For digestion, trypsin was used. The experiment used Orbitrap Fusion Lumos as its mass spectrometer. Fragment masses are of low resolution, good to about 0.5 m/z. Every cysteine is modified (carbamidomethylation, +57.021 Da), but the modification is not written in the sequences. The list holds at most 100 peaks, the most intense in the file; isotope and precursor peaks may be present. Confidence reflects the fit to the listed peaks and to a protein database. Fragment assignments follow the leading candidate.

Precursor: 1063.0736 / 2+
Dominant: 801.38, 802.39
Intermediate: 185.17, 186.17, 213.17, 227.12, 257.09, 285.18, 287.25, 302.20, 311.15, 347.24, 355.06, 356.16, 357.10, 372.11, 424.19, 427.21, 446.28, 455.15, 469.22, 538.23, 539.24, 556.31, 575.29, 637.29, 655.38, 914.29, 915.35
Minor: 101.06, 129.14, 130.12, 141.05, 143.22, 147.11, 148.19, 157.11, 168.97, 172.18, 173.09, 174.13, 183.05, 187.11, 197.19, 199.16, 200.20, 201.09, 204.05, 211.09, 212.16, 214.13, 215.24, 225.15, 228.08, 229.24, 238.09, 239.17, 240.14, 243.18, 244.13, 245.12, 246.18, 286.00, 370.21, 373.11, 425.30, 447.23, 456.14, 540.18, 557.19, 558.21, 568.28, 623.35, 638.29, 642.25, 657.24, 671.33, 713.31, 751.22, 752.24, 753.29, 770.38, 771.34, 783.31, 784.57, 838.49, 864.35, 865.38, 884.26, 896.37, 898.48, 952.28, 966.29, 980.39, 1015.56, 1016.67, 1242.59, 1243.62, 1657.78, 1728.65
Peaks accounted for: y1 147.11; y2 246.18; y3 347.24; y4 446.28; y5 575.29; y7 801.38; y8 914.29; y9 1015.56; y16^2 864.35; b2 213.17; b5 469.22; b8 770.38; y1-18 129.14; y7-18 783.31; b7-18 623.35; b8-18 752.24; b9-18 865.38; b10-17 980.39; a2 185.17; a4 370.21; a6 556.31; b8+i 771.34; y7+i 802.39; y9+i 1016.67
Interpretation: IVGQADGELNITLPEEVTVK (almost certain)
Mods: none; Share of listed intensity explained: 40%; Bonds covered: 12 of 19; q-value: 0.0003; Neutral mass: 2124.133 Da; Residues the ladder does not order: I1-V2, G3-Q4, D6-E8, L9-I11, P14-E15